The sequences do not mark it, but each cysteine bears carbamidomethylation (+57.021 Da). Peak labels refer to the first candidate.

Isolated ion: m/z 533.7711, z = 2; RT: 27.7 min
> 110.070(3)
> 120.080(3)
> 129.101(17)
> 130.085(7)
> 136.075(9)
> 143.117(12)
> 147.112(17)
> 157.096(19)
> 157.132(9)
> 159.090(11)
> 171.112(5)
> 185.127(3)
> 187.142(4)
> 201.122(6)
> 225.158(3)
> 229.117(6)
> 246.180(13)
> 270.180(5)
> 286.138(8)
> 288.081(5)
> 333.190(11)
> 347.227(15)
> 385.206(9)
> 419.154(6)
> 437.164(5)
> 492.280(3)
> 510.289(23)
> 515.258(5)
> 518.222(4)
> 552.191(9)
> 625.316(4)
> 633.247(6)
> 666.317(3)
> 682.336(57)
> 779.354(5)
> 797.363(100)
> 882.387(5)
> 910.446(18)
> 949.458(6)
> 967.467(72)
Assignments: 797.363 is y7, 967.467 is y9, 682.336 is y6, 510.289 is y4, 157.096 is b2, 910.446 is y8, 129.101 is a2, 147.112 is y1, 347.227 is y3, 246.180 is y2, 143.117 is GI-CO internal, 385.206 is b4, 136.075 is immonium Y, 286.138 is GIN[+0.9840] internal, 130.085 is y1-NH3, 229.117 is IN[+0.9840] internal, 949.458 is y9-H2O, 201.122 is TV internal, 288.081 is N[+0.9840]GD internal, 779.354 is y7-H2O, 437.164 is GDYT internal, 171.112 is GI internal, 270.180 is b3, 625.316 is y5, 492.280 is y4-H2O
Candidate sequences:
  VGIN[+0.9840]GDYTVK (confidence 99%)
Mods: deamidation on N4; Monoisotopic mass: 1065.5342 Da; Mass error: -6.2 ppm; Share of listed intensity explained: 84%; Backbone bonds with an ion: 9 of 9; Precursor neutral mass: 1065.528 Da

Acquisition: Sample origin: Flavobacterium johnsoniae UW101. Sample conditions: strain: UW101; material: soluble fraction; extract: SDS-PAGE gel bands, trypsin digest. Proteolysis was carried out with trypsin. Run on Orbitrap Fusion Lumos.